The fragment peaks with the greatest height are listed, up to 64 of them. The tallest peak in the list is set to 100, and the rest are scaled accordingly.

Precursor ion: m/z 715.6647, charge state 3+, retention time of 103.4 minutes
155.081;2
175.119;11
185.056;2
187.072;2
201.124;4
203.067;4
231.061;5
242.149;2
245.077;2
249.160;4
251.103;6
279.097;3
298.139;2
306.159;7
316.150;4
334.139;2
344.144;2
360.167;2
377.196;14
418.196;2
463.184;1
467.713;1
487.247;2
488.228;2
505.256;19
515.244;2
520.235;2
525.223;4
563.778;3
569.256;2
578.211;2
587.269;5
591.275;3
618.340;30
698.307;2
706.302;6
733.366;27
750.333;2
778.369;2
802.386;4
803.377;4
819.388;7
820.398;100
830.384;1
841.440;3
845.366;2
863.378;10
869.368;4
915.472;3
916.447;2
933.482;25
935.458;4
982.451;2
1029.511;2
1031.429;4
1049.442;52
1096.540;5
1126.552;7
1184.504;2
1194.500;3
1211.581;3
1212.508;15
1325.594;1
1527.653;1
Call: DDLKDEFADYLSDLQAMR
Est. probability: 0.99
Alternative assignments: none found
Mods: none | Chemical formula: C92H141N23O34S | Calculated mass: 2143.9732 Da | Intensity explained: 86% | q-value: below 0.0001 | Source protein: UTP--glucose-1-phosphate uridylyltransferase (Pden_2297, A1B4E4) | Protein positions: 275-292 | Neutral mass: 2143.972 Da | Residues the ladder does not order: K4-D5, E6-F7
Peak labels:
175.12: y1
306.16: y2
377.20: y3
505.26: y4
618.34: y5
733.37: y6
820.40: y7
933.48: y8
1096.54: y9
1211.58: y10
231.06: b2
344.14: b3
587.27: b5
863.38: b7
467.71: b8^2
1049.44: b9
525.22: b9^2
1212.51: b10
1325.59: b11
1527.65: b13
360.17: y3-NH3
487.25: y4-H2O
488.23: y4-NH3
802.39: y7-H2O
803.38: y7-NH3
915.47: y8-H2O
916.45: y8-NH3
569.26: b5-H2O
845.37: b7-H2O
1031.43: b9-H2O
1194.50: b10-H2O
203.07: a2
316.15: a3
1184.50: a10
187.07: AD internal
201.12: LS internal
242.15: LQ internal
245.08: DE internal
251.10: DY-CO internal
279.10: DY internal
334.14: FAD internal
463.18: DEFA internal

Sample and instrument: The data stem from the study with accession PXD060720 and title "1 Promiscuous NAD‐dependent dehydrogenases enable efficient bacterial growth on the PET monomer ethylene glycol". Species: Paracoccus denitrificans SD1. The sample: material: cells. Protease used: trypsin. Instrument: Orbitrap Exploris 480 (fragmentation by HCD).